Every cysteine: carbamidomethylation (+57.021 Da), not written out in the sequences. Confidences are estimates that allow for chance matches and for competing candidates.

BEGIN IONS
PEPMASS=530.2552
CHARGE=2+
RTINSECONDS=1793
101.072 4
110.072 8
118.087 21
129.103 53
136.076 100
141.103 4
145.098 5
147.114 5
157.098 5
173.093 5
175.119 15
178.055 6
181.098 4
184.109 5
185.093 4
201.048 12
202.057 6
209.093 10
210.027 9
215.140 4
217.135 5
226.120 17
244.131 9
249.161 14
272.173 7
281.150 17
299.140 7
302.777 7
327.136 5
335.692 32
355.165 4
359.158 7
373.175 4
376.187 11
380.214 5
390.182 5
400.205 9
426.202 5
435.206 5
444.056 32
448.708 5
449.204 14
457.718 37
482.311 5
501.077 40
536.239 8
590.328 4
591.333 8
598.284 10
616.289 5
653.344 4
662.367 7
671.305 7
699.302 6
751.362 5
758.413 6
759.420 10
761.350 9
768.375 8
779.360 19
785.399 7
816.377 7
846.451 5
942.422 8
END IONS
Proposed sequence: N[+0.9840]KDKEYYV
Confidence: very high
Mass error: +3.6 ppm
Intensity explained: 35%
Bonds covered: 5 of 7
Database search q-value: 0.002
Order not fixed by the main ion series: N1-K2, K4-E5
Assigned peaks: y1 (118.087) | y2 (281.150) | y6 (816.377) | b2 (244.131) | b3 (359.158) | b5 (616.289) | b6 (779.360) | b6^2 (390.182) | b7 (942.422) | y3-18 (426.202) | b2-18 (226.120) | b5-18 (598.284) | b6-18 (761.350) | a6 (751.362) | int. DKE-18 (355.165) | int. DKE (373.175) | int. DKEY (536.239) | immonium Y (136.076)

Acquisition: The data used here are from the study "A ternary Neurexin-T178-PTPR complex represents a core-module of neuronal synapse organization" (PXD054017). Species in the dataset: Mus musculus and Rattus norvegicus. enzyme=trypsin. The peptide ions were fragmented by HCD.